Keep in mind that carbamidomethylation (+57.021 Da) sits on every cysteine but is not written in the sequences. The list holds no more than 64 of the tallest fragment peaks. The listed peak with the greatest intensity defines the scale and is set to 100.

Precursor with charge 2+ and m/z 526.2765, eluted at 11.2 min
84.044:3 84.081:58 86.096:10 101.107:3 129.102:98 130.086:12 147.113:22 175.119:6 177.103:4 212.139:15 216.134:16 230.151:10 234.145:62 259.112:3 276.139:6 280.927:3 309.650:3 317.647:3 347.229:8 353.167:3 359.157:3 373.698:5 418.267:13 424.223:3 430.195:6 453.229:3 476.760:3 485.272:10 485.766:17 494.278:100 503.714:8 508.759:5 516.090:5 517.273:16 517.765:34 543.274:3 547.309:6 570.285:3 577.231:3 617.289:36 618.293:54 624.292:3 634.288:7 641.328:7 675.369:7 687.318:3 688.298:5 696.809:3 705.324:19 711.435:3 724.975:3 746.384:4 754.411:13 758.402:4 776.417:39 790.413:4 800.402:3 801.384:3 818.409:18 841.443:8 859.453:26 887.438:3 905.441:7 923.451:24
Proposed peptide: KM[+15.9949]TQEAISK
Est. probability: 99%
Mods: oxidation on M2 | Molecular formula: C43H78N12O16S | Calculated monoisotopic mass: 1050.5379 Da | Precursor mass error: +0.5 ppm | Intensity explained: 78% | Bonds covered: 8 of 8 | Protein match: Mitochondrial import receptor subunit tom20 (KIW84_012257, A0A9D5GWG0) | Location: 56-64 | Neutral mass: 1050.538 Da | Order not shown by the fragments: none
Labelled peaks: 147.113 = y1 +K, 234.145 = y2 +S, 347.229 = y3 +I, 418.267 = y4 +A, 547.309 = y5 +E, 675.369 = y6 +Q, 776.417 = y7 +T, 923.451 = y8 +M[+15.9949], 276.139 = b2 +KM[+15.9949], 634.288 = b5 +TQE, 317.647 = b5^2, 705.324 = b6 +A, 353.167 = b6^2, 818.409 = b7 +I, 905.441 = b8 +S, 453.229 = b8^2, 129.102 = y1-18, 130.086 = y1-17, 216.134 = y2-18, 758.402 = y7-18, 859.453 = y8-64, 212.139 = b2-64, 259.112 = b2-17, 570.285 = b5-64, 641.328 = b6-64, 687.318 = b6-18, 688.298 = b6-17, 754.411 = b7-64, 800.402 = b7-18, 801.384 = b7-17, 841.443 = b8-64, 887.438 = b8-18, 101.107 = a1, 790.413 = a7, 494.278 = parent-64^2, 517.273 = parent-18^2, 517.765 = parent-17^2, 359.157 = int TQE, 430.195 = int TQEA, 84.044 = imm(E-18), 84.081 = imm(K-17), 86.096 = imm(L/I)

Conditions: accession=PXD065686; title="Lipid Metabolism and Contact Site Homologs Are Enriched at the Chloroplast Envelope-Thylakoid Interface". In terms of species, the sample is from Lathyrus oleraceus. Sample conditions: material: chloroplast membrane fraction; extract: sucrose gradient membrane fraction, in-gel tryptic digest. Proteins were proteolysed with trypsin. Mass spectrometer used: Orbitrap Eclipse.